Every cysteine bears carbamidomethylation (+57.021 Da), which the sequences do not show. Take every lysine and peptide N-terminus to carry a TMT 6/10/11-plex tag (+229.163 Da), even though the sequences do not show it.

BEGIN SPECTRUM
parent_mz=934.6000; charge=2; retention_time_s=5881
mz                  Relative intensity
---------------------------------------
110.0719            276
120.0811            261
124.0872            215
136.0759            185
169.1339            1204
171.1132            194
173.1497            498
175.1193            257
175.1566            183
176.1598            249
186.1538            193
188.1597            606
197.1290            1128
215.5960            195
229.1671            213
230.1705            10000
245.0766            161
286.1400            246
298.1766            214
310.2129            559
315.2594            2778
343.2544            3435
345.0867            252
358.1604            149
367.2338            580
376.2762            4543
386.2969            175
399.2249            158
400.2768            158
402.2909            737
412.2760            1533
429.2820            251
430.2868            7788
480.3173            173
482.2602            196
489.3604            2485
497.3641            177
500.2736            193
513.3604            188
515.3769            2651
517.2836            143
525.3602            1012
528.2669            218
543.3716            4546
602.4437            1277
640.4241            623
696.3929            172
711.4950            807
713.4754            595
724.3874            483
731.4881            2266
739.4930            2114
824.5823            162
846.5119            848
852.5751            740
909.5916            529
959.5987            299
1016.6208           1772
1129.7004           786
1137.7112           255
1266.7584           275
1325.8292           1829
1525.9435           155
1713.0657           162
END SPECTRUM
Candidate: ISLPVIGLDELLK
Confidence: 99%
Modifications: only the fixed ones
Molecular formula: C82[13C]8H156N16[15N]2O23
Calculated monoisotopic mass: 1867.1800 Da
Explained intensity: 91%
Backbone bonds with an ion: 12 of 12
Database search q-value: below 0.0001
Protein: Sarcoplasmic/endoplasmic reticulum calcium ATPase 1 (Atp2a1, Q8R429)
Residues the ladder does not order: none
Fragment matches:
169.13,PV-CO internal
171.11,IG internal
197.13,PV internal
230.17,cleaved tag
245.08,DE internal
286.14,GLD internal
298.18,SLP internal
310.21,LPV internal
315.26,a1
343.25,b1
358.16,LDE internal
367.23,PVIG internal
376.28,y1
399.22,IGLD internal
402.29,a2
412.28,b2-H2O
430.29,b2
480.32,PVIGL internal
489.36,y2
515.38,a3
525.36,b3-H2O
543.37,b3
602.44,y3
640.42,b4
711.50,a5
713.48,y4-H2O
731.49,y4
739.49,b5
824.58,a6
846.51,y5
852.58,b6
909.59,b7
959.60,y6
1016.62,y7
1129.70,y8
1137.71,b9
1266.76,b10
1325.83,y10
1525.94,y12

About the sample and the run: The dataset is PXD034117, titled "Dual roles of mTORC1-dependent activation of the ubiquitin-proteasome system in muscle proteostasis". The sample was taken from Mus musculus. Recorded for this sample: material: skeletal muscle. Digestion enzyme: trypsin. Instrument used: Q Exactive HF.